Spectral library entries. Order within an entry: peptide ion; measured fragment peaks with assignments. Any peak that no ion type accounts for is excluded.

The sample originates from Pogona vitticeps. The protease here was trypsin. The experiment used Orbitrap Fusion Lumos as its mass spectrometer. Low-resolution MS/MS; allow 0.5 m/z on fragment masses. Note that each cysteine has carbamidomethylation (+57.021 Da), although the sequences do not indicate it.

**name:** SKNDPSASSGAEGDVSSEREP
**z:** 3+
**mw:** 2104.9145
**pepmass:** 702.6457
peak	m/z (Th)	Intensity	Annotation
1	1303.54	750	b_14
2	1104.46	393	y_10
3	1002.43	581	b_11
4	996.11	303	b_20^2
5	975.48	999	y_9
6	931.57	288	b_19^2
7	918.42	389	y_8
8	831.55	249	y_17^2
9	803.33	738	y_7
10	745.59	232	b_16^2
11	664.61	751	b_20^3
12	652.38	563	b_14^2
13	617.27	693	y_5
14	612.23	238	b_6-NH3
15	542.36	179	b_5
16	445.22	344	b_4
ID confidence: 99%

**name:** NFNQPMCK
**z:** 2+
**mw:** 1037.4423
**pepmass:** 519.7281
peak	m/z (Th)	Intensity	Annotation
1	924.49	81	y_7
2	907.48	48	y_7-NH3
3	777.37	790	y_6
4	760.33	171	y_6-NH3
5	663.35	128	y_5
6	646.32	296	y_5-NH3
7	535.28	999	y_4
8	504.33	85	b_4
9	487.33	67	b_4-NH3
10	462.84	85	y_7^2
11	438.18	78	y_3
12	389.22	111	y_6^2
13	376.25	66	b_3
14	359.07	161	b_3-NH3
15	307.24	216	y_2
16	289.23	49	y_2-H2O
17	262.15	209	b_2
18	245.21	82	b_2-NH3
19	234.15	535	a_2
ID confidence: 99%

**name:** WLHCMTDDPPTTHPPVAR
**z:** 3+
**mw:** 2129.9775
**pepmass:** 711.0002
peak	m/z (Th)	Intensity	Annotation
1	1156.46	38	b_9
2	1072.56	99	y_10
3	1059.44	364	b_8
4	975.58	97	y_9
5	944.45	54	b_7
6	916.61	52	y_16^2
7	878.55	72	y_8
8	848.12	79	y_15^2
9	829.40	43	b_6
10	777.53	67	y_7
11	702.30	84	y_13^2
12	676.44	74	y_6
13	611.45	96	y_16^3
14	539.42	254	y_5
15	536.92	999	y_10^2
16	488.51	121	y_9^2
17	437.31	89	b_3
ID confidence: 99%

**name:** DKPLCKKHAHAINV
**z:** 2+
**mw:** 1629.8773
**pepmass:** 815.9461
peak	m/z (Th)	Intensity	Annotation
1	1387.82	252	y_12
2	1290.87	94	y_11
3	1215.74	87	b_10
4	1177.65	149	y_10
5	1078.67	129	b_9
6	1060.58	74	b_9-H2O
7	1017.65	117	y_9
8	989.65	101	b_8-H2O
9	889.54	99	y_8
10	870.55	110	b_7
11	807.25	480	parent-H2O^2
12	761.48	160	y_7
13	758.70	683	y_13^2
14	757.71	352	b_13^2
15	742.48	96	b_6
16	725.42	64	b_6-NH3
17	700.42	625	b_12^2
18	694.61	999	y_12^2
19	644.10	229	b_11^2
20	624.45	77	y_6
21	608.38	122	b_10^2
22	589.52	72	y_10^2
23	586.21	77	a_5
24	553.39	101	y_5
25	226.24	69	b_2-H2O
ID confidence: 99%

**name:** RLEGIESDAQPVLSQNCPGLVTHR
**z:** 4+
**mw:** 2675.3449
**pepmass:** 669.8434
peak	m/z (Th)	Intensity	Annotation
1	1268.59	156	y_11
2	1099.54	365	b_10
3	1071.58	111	a_10
4	1053.54	135	y_9
5	971.47	296	b_9
6	939.59	191	y_8
7	900.43	611	b_8
8	789.67	999	y_14^2
9	779.54	604	y_7
10	740.80	173	y_13^2
11	703.52	161	y_19^3
12	691.45	226	y_12^2
13	682.54	143	y_6 or y_12-H2O^2
14	639.30	150	b_12-H2O^2
15	569.35	280	b_5
16	450.90	108	b_8^2
ID confidence: 99%